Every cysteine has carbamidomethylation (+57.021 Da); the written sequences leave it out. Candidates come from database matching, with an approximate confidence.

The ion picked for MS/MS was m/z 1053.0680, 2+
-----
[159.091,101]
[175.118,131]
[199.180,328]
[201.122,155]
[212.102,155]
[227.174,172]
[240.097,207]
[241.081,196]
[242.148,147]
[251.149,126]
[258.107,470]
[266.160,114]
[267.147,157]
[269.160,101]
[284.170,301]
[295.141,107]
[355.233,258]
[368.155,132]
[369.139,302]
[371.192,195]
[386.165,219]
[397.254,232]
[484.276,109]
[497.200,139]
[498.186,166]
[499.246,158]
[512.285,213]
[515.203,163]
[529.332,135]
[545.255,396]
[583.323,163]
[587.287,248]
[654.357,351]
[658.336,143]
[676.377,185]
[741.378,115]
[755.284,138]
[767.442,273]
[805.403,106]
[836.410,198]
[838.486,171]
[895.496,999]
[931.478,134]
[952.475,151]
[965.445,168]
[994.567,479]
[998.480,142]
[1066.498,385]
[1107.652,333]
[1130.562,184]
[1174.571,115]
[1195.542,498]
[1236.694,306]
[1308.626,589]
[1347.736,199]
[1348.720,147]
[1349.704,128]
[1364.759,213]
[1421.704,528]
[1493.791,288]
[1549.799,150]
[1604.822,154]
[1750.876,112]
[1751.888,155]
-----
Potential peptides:
  LIQEQEQELVGALAADLHK, 99%
Modified residues: none | Elemental formula: C92H153N25O31 | Bond coverage: 16 of 18 | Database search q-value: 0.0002 | From protein: Aldehyde dehydrogenase, dimeric NADP-preferring (ALDH3A1, P30838) | Taxon: Homo sapiens | Stretches of unproven order: H18-K19
Annotation:
199.180  a2+
227.174  b2+
240.097  internal-QE-H2O
242.148  internal-IQ
251.149  internal-LH
258.107  internal-QE
266.160  y2-H2O+
267.147  y2-NH3+
284.170  y2+
355.233  b3+
368.155  internal-QEQ-H2O
371.192  internal-IQE
386.165  internal-QEQ
397.254  y3+
484.276  b4+
512.285  y4+
583.323  y5+
654.357  y6+
741.378  b6+
767.442  y7+
838.486  y8+
895.496  y9+
931.478  y17-NH3++
994.567  y10+
998.480  b8+
1107.652  y11+
1236.694  y12+
1347.736  y13-NH3+
1364.759  y13+
1493.791  y14+
1604.822  y15-NH3+
1750.876  y16+
1751.888  y16+ 13C

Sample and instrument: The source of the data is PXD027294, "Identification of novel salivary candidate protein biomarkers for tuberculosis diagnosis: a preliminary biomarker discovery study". Species sampled: Homo sapiens. Conditions of this sample: material: saliva. Digestion protease: trypsin. Instrument and fragmentation method: Q Exactive, HCD.